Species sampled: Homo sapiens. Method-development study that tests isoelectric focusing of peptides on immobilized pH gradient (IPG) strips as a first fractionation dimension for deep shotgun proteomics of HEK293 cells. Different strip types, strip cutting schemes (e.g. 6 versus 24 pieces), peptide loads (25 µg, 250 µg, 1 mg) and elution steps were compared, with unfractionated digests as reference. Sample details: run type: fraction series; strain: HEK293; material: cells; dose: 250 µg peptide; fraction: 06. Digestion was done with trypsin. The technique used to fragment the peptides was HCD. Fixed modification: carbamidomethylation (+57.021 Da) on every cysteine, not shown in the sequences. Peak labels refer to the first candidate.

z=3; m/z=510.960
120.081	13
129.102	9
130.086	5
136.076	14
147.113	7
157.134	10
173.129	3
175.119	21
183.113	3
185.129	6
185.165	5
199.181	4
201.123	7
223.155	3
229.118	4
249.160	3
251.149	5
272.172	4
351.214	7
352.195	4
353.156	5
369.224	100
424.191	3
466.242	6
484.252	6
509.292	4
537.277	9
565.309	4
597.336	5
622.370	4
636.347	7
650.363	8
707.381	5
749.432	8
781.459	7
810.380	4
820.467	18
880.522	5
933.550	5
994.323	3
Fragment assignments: y1+ (175.119), y2+ (272.172), y3+ (369.224), y4+ (484.252), y5+ (597.336), y7+ (781.459), y8+ (880.522), b2+ (185.129), b5+ (537.277), b6+ (650.363), b7+ (749.432), b8+ (820.467), b9+ (933.550), y3-H2O+ (351.214), y3-NH3+ (352.195), y4-H2O+ (466.242), a2+ (157.134), a6+ (622.370), internal-LD-CO (201.123), internal-HL-CO (223.155), internal-LD (229.118), internal-HL (251.149), internal-SQH (353.156), internal-ASQH (424.191)
Ranked matches:
* LASQHLVAILDPPR with an M+1 precursor: 90%
Mods: none
Formula: C69H116N20O19
Calculated monoisotopic mass: 1528.8726 Da
Explained intensity: 74%
Cleavages seen: 10 of 13
Protein's organism: Homo sapiens
Precursor neutral mass: 1529.858 Da (M+1 peak)
Order not shown by the fragments: L1-A2, S3-H5